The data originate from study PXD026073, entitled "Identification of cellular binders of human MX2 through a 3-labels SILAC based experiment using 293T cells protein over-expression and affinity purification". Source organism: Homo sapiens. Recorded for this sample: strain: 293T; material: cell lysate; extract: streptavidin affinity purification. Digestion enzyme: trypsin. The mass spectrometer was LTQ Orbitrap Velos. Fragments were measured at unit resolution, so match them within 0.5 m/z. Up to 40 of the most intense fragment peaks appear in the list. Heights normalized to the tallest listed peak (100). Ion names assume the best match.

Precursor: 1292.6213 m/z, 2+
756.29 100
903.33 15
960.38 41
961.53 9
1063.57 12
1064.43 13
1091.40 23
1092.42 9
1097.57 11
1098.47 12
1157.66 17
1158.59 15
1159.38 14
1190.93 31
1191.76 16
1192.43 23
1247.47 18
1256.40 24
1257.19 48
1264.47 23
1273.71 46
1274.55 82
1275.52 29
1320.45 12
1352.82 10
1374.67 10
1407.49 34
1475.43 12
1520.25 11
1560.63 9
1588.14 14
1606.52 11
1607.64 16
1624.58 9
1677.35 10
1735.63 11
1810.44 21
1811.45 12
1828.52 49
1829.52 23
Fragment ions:
* 756.29 = y6
* 903.33 = y7 +F
* 960.38 = y8 +G
* 1091.40 = y9 +M
* 1192.43 = y10 +T
* 1320.45 = y11 +Q
* 1407.49 = y12 +S
* 1607.64 = y14 +SL
* 1735.63 = y15 +Q
* 1064.43 = b10
* 1264.47 = b12 +LS
* 1624.58 = b15 +QTM
* 1828.52 = b17 +GF
* 1247.47 = b12-NH3
* 1606.52 = b15-H2O
* 961.53 = y8 iso1
* 1092.42 = y9 iso1
* 1829.52 = b17 iso1
Top candidate: N[Deamidated]SSLAEFVQSLSQTMGFPQDQIR
Conf.: 85%
Competing matches: NSSLAEFVQ[Deamidated]SLSQTMGFPQDQIR (confidence 5%)
The site of the modification is ambiguous.
Mods: deamidation on N1
Elemental formula: C111H174N30O39S
Error: +0.2 ppm
Bonds covered: 10 of 22
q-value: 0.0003
Source protein: Ubiquitin carboxyl-terminal hydrolase 7 (USP7, Q93009)
Location: 599-621
Species: Homo sapiens
Precursor neutral mass: 2583.228 Da